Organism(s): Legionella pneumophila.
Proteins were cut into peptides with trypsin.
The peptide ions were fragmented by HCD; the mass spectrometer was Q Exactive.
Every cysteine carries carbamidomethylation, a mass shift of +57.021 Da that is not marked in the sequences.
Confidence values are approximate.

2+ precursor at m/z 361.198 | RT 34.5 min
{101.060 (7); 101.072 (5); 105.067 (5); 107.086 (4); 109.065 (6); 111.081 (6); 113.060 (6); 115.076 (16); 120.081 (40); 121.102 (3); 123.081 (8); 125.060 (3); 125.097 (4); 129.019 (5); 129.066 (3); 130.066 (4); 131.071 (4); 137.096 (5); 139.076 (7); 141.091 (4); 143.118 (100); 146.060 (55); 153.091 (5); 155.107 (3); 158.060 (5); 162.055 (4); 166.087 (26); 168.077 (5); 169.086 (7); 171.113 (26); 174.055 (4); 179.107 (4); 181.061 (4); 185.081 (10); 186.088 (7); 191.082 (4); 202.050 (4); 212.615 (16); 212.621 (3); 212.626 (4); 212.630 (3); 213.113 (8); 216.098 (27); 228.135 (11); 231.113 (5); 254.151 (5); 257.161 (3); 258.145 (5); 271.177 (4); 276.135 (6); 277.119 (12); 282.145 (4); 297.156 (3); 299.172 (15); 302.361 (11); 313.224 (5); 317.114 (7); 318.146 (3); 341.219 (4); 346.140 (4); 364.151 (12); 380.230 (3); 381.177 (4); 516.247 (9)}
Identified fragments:
166.087 y1
381.177 y3
171.113 b2
228.135 b3
341.219 b4
276.135 y2-H2O
277.119 y2-NH3
364.151 y3-NH3
143.118 a2
313.224 a4
258.145 internal-GIS
101.072 imm(Q)
120.081 imm(F)
Potential peptides:
1. GIGISQF (prob. 85%)
Elemental formula: C33H52N8O10 | Calculated monoisotopic mass: 720.3806 Da | Bond coverage: 4 of 6 | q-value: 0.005 | Stretches of unproven order: G1-I2, S5-Q6